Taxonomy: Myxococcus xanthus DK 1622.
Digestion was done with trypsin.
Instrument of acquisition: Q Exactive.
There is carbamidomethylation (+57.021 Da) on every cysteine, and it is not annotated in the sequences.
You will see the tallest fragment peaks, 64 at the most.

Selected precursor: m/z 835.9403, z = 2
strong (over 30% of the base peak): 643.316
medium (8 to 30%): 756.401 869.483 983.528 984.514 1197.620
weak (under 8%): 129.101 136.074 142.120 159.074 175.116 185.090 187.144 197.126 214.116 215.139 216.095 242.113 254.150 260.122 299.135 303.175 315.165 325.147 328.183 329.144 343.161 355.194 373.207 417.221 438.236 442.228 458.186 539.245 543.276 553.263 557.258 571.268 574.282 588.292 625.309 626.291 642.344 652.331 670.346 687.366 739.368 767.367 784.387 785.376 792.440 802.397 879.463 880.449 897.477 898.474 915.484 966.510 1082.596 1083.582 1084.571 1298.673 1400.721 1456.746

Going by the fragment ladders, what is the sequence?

Neutral precursor mass: 1669.866 Da, from m/z 835.9403 at charge 2+.

We read the y series from the C-terminus, starting from water plus a proton (19.018):
y1 175.116: +156.098 = R
y2 303.175: +128.059 = Q
y3 417.221: +114.046 = N
y5 643.316: +226.095 = maybe E + P; order not shown
y6 756.401: +113.085 = L/I
y7 869.483: +113.082 = L/I
y8 984.514: +115.031 = maybe D
y9 1083.582: +99.068 = V
y10 1197.620: +114.038 = N
y11 1298.673: +101.053 = T
y13 1456.746: +158.073 = maybe A + S, or G + T; order not shown
The whole peptide (MH+) lies 214.13 above the last y ion, matching maybe L/I + T; order not shown

b series, reading in from the N-terminus, initial value a proton (1.007):
b2 215.139: +214.132 = maybe L/I + T; order not shown
b4 373.207: +158.068 = maybe A + S, or G + T; order not shown
b6 588.292: +215.085 = maybe N + T, or Q + S; order not shown
b7 687.366: +99.074 = V
b8 802.397: +115.031 = maybe D
b9 915.484: +113.087 = L/I

Reading, N- to C-terminus: [214.132 Da][158.068 Da]TNV[115.031 Da]LL[226.095 Da]NQR (unresolved stretches are given as masses). I and L are not distinguished.

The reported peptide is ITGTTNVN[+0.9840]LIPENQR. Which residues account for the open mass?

IT weighs 214.132, for the gap of 214.132.
GT weighs 158.069, for the gap of 158.068.
N[+0.9840] weighs 115.027, for the gap of 115.031.
PE weighs 226.095, for the gap of 226.095.
Peptide mass: 1669.864 Da (calculated).

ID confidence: fairly confident, 95%
Peak identities:
175.12 → y1
187.14 → a2
197.13 → b2-H2O
215.14 → b2
242.11 → internal TGT-H2O
254.15 → b3-H2O
260.12 → internal TGT
303.18 → y2
315.17 → internal TNV
329.14 → internal NVN[+0.9840]
355.19 → b4-H2O
373.21 → b4
417.22 → y3
442.23 → internal NVN[+0.9840]L
571.27 → b6-NH3
588.29 → b6
625.31 → y5-H2O
626.29 → y5-NH3
643.32 → y5
670.35 → b7-NH3
687.37 → b7
739.37 → y6-NH3
756.40 → y6
784.39 → b8-H2O
785.38 → b8-NH3
802.40 → b8
869.48 → y7
897.48 → b9-H2O
898.47 → b9-H2O isotope
915.48 → b9
966.51 → y8-H2O
984.51 → y8
1083.58 → y9
1197.62 → y10
1298.67 → y11
1456.75 → y13